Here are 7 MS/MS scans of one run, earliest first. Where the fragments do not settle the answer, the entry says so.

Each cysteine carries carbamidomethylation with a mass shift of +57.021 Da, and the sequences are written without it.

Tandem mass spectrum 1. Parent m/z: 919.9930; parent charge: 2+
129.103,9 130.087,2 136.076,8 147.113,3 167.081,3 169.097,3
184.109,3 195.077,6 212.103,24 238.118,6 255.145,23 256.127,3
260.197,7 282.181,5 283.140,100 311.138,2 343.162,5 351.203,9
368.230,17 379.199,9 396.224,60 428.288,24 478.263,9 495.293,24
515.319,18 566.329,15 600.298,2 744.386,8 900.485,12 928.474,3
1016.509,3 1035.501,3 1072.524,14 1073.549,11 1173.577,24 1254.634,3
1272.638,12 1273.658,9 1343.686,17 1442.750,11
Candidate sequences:
1. (ac)-LGAIVAVTGDGVNDSPALK (confident)
Residues the ladder does not order: L1-I4, G9-D10, G11-V12, N13-D14, P16-A17
Marked peaks: y1-H2O 129.103, y1-NH3 130.087, y1 147.113, SPA-H2O internal 238.118, SPA internal 256.127, y2 260.197, PAL internal 282.181, y4 428.288, y5 515.319, y7 744.386, y9 900.485, y11 1072.524, y12 1173.577, y13-H2O 1254.634, y13 1272.638, y14 1343.686, y15 1442.750

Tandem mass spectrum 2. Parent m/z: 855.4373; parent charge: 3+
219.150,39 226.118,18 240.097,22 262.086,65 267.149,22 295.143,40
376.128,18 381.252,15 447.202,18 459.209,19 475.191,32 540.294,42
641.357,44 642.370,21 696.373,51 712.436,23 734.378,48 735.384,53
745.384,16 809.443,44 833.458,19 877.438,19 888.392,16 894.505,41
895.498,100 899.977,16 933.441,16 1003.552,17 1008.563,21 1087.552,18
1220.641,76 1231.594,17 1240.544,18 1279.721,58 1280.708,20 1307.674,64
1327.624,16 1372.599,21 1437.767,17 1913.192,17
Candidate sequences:
1. TCNVLVALEQQSPDIAQGVHLDR as its M+1 isotope (probable)
Residues the ladder does not order: T1-C2, L5-Q11, P13-D14, I15-Q17, G18-V19, H20-R23
Marked peaks: b2 262.086, b3 376.128, a4 447.202, b4 475.191, y4 540.294, y6 696.373, y9 1008.563, y11 1220.641, y12 1307.674

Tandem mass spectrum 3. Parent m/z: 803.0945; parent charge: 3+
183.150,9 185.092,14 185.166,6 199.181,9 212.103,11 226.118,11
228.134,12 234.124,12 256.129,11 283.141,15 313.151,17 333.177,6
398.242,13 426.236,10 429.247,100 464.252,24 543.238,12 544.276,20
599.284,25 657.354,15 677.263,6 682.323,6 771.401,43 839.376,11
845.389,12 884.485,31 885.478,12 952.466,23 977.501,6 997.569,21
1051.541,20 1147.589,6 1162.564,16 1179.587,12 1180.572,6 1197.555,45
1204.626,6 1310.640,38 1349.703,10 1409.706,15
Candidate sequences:
1. YALNHPDTVEGLVLINIDPNAK as its M+1 isotope (probable)
Residues the ladder does not order: Y1-G11, P19-K22
Marked peaks: PN internal 212.103, LN internal 228.134, PNA internal 283.141, y4 429.247, y5 544.276, y6 657.354, y7 771.401, y8 884.485, y9 997.569, b11 1197.555, b12 1310.640, b13 1409.706

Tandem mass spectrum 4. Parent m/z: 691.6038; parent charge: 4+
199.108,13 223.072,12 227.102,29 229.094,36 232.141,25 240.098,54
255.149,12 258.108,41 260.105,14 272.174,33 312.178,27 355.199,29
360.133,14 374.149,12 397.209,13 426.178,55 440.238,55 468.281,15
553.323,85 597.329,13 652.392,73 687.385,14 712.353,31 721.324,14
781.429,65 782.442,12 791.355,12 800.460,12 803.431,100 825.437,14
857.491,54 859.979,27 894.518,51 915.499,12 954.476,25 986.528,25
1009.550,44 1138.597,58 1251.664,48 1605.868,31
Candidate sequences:
1. EQWLNNMQIPEKLEDLEVIQHR as its M+1 isotope (likely)
2. EQWLN(deam)NMQIPEKLEDLEVIQHR (unlikely)
3. EQWLNN(deam)MQIPEKLEDLEVIQHR (unlikely)
Marked peaks (best match): PE-CO internal 199.108, PE internal 227.102, NN internal 229.094, b2-H2O 240.098, b2 258.108, MQ internal 260.105, y2 312.178, PEK internal 355.199, NNM internal 360.133, NMQ internal 374.149, b3-H2O 426.178, y3 440.238, IPEK internal 468.281, y4 553.323, PEKLE internal 597.329, y5 652.392, PEKLED internal 712.353, y6 781.429, y13++ 803.431, y14++ 859.979, y7 894.518, y15-NH3++ 915.499, y8 1009.550, y9 1138.597, y10 1251.664, y13 1605.868

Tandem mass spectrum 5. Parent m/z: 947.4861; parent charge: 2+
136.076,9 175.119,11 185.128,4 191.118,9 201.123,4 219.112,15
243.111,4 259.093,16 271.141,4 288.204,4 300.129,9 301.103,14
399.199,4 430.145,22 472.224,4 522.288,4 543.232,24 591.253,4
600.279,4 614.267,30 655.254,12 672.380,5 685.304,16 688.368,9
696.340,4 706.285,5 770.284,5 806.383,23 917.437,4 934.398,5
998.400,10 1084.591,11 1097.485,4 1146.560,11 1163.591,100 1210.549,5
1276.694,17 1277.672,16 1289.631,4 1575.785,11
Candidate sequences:
1. AFVGNQLPFIGFTYYR as its M+1 isotope (probable)
Residues the ladder does not order: A1-F2, G4-L7, P8-I10, G11-Y15
Marked peaks: Y immonium 136.076, y1 175.119, a2 191.118, b2 219.112, NQ internal 243.111, VGN internal 271.141, GNQ internal 300.129, VGNQ internal 399.199, b5-NH3 472.224, b6-NH3 600.279, y6 806.383, y9-NH3 1146.560, y9 1163.591, y13 1575.785

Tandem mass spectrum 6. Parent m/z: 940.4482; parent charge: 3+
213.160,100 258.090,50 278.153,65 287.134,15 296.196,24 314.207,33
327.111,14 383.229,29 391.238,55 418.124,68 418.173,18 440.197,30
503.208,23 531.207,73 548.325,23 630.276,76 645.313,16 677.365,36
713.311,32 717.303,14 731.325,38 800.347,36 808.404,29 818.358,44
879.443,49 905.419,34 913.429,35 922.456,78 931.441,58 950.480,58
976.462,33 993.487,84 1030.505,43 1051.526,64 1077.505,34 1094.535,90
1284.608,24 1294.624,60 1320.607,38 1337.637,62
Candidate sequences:
1. LVTSPCCIVTSTYGWTANMER(cit)IMK (confident)
Residues the ladder does not order: L1-V2, S4-C7, T10-Y13, G14-W15, M23-K24
Marked peaks: b2 213.160, PC internal 258.090, y2 278.153, ER(cit) internal 287.134, b3-H2O 296.196, b3 314.207, b4-H2O 383.229, y3 391.238, PCC internal 418.124, MER(cit) internal 418.173, PCCI internal 531.207, y4 548.325, PCCIV internal 630.276, y5 677.365, PCCIVT internal 731.325, b7-H2O 800.347, y6 808.404, b7 818.358, y7-NH3 905.419, b8-H2O 913.429, y7 922.456, b8 931.441, y8-NH3 976.462, y8 993.487, b9 1030.505, y9-NH3 1077.505, y9 1094.535, y11-NH3 1320.607, y11 1337.637

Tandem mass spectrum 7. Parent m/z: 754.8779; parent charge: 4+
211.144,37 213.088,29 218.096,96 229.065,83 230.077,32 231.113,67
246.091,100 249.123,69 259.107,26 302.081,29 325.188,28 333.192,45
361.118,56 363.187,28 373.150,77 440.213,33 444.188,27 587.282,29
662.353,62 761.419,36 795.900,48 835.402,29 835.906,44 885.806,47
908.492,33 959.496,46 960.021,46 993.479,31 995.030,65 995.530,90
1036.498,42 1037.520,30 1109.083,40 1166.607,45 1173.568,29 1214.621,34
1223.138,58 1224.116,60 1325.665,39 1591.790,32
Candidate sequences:
1. NMDPLNDNIATLLHQSSDKFVSELWK as its M+1 isotope (likely)
2. NMDPLNDN(deam)IATLLHQSSDKFVSELWK (unlikely)
Marked peaks (best match): PL internal 211.144, DP internal 213.088, a2 218.096, b2-NH3 229.065, ND internal 230.077, b2 246.091, PLN internal 325.188, y2 333.192, b3 361.118, DPLN internal 440.213, y5 662.353, y6 761.419, y13++ 795.900, y23+++ 885.806, y7 908.492, y16++ 959.496, y17++ 995.030, y17++ isotope 995.530, y21-NH3++ 1214.621, y21++ 1223.138, y11 1325.665

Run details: Organism(s): Homo sapiens. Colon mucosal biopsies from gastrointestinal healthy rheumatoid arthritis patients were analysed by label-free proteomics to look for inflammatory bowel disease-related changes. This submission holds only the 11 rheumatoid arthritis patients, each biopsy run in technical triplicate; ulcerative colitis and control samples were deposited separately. Biopsies homogenized in sodium deoxycholate buffer, filter-aided trypsin digestion, ethyl acetate phase inversion cleanup; nanoLC on 50 cm C18 column, 225 min gradient, Q Exactive Plus positive mode DDA top12; technical triplicates. The protease used was trypsin. The data were collected using HCD fragmentation.